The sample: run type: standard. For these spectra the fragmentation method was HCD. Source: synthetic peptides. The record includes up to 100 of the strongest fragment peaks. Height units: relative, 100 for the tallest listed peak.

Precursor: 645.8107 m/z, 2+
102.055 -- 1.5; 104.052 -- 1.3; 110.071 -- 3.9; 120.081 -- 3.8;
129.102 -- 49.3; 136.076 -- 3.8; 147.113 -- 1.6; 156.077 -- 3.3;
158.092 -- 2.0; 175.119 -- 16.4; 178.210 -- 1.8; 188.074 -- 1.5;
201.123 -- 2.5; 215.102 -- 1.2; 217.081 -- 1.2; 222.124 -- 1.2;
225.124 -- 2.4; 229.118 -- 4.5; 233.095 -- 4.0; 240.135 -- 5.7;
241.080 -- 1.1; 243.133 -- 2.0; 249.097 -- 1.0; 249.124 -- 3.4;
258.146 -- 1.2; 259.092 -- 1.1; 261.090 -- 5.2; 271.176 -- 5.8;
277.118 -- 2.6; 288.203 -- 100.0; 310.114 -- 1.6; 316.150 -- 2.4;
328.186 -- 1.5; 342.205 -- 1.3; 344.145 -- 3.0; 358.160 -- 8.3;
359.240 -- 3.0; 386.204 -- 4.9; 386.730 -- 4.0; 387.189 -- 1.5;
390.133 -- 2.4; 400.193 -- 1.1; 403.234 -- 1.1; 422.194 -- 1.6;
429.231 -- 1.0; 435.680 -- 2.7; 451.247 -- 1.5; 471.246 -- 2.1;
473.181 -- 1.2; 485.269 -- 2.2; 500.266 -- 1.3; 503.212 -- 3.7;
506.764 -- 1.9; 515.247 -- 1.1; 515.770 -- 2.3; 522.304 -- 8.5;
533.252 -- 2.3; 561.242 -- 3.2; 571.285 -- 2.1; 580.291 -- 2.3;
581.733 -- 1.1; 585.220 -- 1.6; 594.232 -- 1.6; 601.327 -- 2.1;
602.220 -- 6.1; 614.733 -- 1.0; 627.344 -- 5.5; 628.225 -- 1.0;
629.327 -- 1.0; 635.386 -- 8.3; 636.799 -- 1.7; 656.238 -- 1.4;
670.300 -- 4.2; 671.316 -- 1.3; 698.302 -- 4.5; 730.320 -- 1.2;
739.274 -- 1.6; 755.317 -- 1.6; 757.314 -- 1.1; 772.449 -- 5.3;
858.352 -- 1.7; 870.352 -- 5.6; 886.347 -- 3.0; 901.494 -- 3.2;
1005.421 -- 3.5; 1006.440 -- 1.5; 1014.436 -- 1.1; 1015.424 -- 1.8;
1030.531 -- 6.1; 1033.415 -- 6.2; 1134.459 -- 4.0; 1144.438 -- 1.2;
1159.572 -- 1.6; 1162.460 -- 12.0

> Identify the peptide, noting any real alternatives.
MEEEHLYALR
Match probability: 99%

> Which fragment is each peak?
| m/z | ion |
|---|---|
| 102.055 | Imm-E |
| 104.052 | Imm-M |
| 110.071 | Imm-H |
| 136.076 | Imm-Y |
| 158.092 | y1-17 |
| 175.119 | y1 |
| 233.095 | a2 |
| 241.080 | int. EE-18 |
| 259.092 | int. EE |
| 261.090 | b2 |
| 271.176 | y2-17 |
| 288.203 | y2 |
| 359.240 | y3 |
| 386.730 | y6^2+ |
| 390.133 | b3 |
| 451.247 | y7^2+ |
| 506.764 | y8-18^2+ |
| 515.770 | y8^2+ |
| 522.304 | y4 |
| 571.285 | y9-18^2+ |
| 580.291 | y9^2+ |
| 635.386 | y5 |
| 636.799 | parent-18^2+ |
| 656.238 | b5 |
| 772.449 | y6 |
| 901.494 | y7 |
| 1030.531 | y8 |
| 1159.572 | y9 |